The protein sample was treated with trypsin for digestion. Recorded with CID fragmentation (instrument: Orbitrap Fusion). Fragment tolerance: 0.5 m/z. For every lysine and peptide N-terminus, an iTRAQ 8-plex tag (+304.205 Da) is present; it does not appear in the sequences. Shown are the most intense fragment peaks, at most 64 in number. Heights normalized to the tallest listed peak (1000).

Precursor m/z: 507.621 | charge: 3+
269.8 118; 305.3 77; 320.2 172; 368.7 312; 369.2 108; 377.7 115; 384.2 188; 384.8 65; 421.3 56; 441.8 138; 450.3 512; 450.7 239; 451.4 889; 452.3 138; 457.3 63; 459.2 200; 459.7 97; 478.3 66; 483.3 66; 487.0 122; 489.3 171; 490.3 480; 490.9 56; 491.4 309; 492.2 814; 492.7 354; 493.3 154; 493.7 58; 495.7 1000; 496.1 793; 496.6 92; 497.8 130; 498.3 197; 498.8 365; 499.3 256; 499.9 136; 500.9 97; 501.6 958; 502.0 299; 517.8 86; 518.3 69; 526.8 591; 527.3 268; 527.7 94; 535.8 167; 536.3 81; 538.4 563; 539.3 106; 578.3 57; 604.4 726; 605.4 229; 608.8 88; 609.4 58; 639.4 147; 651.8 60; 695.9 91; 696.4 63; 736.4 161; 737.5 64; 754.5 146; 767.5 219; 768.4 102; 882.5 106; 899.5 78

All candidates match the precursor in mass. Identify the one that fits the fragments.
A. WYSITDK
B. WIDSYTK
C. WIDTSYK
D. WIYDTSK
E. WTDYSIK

(D)

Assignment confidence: very strong
Peak assignments: 501.6 prec-H2O+++ | 451.4 y1 | 492.2 b5++ | 604.4 b2 | 526.8 b6-H2O++ | 538.4 y2 | 605.4 b2 isotope | 767.5 b3 | 459.2 y5++ | 320.2 y3++ | 535.8 b6++ | 639.4 y3 | 754.5 y4 | 441.8 b4++ | 452.3 y1 isotope | 269.8 y2++ | 377.7 y4++ | 539.3 y2 isotope | 882.5 b4 | 768.4 b3 isotope | 899.5 y5-H2O | 483.3 b5-H2O++